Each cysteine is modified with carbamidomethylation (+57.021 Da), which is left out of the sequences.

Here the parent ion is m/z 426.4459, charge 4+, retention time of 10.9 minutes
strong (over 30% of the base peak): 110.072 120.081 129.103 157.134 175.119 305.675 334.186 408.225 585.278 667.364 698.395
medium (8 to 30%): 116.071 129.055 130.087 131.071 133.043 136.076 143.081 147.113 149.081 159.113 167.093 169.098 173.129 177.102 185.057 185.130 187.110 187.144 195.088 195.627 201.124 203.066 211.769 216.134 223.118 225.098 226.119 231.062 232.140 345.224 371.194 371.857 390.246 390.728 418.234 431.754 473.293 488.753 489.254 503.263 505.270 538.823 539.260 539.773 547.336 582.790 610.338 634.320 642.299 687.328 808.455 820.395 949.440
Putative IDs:
1. VDDGFCSSHPKPSNR (highly likely)
Chemical formula: C70H107N23O25S
Monoisotopic mass: 1701.7529 Da
Share of listed intensity explained: 23%
Bonds covered: 6 of 14
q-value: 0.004
Peak assignments:
110.072 imm(H)
120.081 imm(F)
133.043 imm(C(cam))
175.119 y_1
187.110 a_2
418.234 y_7^2
505.270 y_9^2
585.278 y_10^2
687.328 y_12^2
698.395 y_6

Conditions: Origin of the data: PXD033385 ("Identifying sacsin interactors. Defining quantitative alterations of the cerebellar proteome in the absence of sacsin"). Species listed for the study: Homo sapiens and Mus musculus. Experimental condition: strain: SH-SY5Y; material: SH-SY5Y cells differentiated into neurons; genotype: SACS knockout; treatment: anti-sacsin immunoprecipitation; extract: sacsin immunoprecipitation eluate; method: Q Exactive HF. Proteins were proteolysed with trypsin. MS2 fragmentation method: HCD.